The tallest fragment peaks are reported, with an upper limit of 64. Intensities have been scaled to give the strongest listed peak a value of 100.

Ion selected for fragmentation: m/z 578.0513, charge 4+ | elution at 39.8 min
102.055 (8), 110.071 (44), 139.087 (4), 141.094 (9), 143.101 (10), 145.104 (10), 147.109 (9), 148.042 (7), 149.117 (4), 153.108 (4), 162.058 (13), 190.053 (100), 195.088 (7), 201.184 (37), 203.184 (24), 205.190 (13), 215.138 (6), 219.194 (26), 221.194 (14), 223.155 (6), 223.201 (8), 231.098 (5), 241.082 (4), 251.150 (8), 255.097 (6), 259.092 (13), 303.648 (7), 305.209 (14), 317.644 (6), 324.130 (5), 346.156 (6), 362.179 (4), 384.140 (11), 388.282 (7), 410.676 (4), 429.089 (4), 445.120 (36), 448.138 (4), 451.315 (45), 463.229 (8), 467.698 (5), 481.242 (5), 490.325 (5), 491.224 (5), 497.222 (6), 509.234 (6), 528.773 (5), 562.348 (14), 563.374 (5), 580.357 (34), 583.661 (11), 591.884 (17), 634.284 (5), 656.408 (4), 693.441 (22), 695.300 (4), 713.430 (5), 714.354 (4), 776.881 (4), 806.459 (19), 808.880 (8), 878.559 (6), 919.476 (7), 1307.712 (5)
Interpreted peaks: 451.315 is y1 +K(itraq8), 580.357 is y2 +E, 693.441 is y3 +L, 563.374 is y4++ +K(itraq8), 591.884 is y5++ +G, 656.408 is y6++ +E, 713.430 is y7++ +N, 806.459 is y9++ +GE, 583.661 is y10+++ +H, 190.053 is b1 +(ac)-M(ox), 448.138 is b3 +EE, 808.880 is b11++, 562.348 is y2-H2O, 255.097 is b2-CH4SO, 384.140 is b3-CH4SO, 497.222 is b4-CH4SO, 634.284 is b5-CH4SO, 162.058 is a1, 195.088 is HG internal, 223.155 is LH-CO internal, 231.098 is EE-CO internal, 241.082 is EE-H2O internal, 251.150 is LH internal, 259.092 is EE internal, 324.130 is HGE internal, 490.325 is GK(itraq8) internal, 509.234 is EELH internal, 102.055 is Imm-E, 110.071 is Imm-H, 305.209 is intact tag
Putative peptide: (ac)-M(ox)EELHGENEGK(itraq8)LEK(itraq8) (99%)
Mods: acetylation on the N-terminus, oxidation on M1, an iTRAQ 8-plex tag on K11 and an iTRAQ 8-plex tag on K14
Monoisotopic mass: 2308.1830 Da
Mass error: -3.0 ppm
Neutral mass: 2308.176 Da
Residues whose order the peaks leave open: G6-E7

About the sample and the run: Material from Rattus rattus was analysed. Cleaved with trypsin. Fragmentation was carried out by HCD, with LTQ Orbitrap Velos as the instrument.